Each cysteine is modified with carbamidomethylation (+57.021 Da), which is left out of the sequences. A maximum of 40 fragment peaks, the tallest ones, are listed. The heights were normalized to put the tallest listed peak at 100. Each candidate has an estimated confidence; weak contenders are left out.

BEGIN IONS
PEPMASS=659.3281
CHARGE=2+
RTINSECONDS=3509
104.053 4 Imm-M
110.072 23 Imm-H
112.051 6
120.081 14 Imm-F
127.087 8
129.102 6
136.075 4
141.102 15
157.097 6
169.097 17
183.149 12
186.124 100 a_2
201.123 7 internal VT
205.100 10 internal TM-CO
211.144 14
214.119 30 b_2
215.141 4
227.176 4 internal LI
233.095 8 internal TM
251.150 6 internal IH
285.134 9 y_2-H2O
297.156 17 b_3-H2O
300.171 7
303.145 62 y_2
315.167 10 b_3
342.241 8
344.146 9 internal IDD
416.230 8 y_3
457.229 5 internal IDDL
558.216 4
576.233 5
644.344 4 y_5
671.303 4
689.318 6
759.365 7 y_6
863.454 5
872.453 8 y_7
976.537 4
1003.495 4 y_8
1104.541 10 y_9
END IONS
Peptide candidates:
* NVTMIDDLIHF [very high, 99%]
Chemical formula: C59H92N14O18S | Calculated mass: 1316.6435 Da | Precursor mass error: -1.4 ppm | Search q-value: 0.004 | Taxon: Saccharomyces cerevisiae | Precursor neutral mass: 1316.642 Da | Peptide ends: one end was not made by the enzyme | Order taken from the database: N1-V2, D7-L8, H10-F11

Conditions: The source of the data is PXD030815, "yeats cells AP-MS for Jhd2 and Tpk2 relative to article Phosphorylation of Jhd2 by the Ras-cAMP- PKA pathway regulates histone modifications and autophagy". The biological material was derived from Saccharomyces cerevisiae. Conditions of this sample: material: affinity-purified protein complexes from cell lysate; medium: YPD rich medium; time: grown to OD600 1.0; extract: anti-FLAG or IgG bead affinity purification, on-bead trypsin digest. Protease for the digest: trypsin. The instrument in this experiment was Q Exactive HF; ions were fragmented by HCD.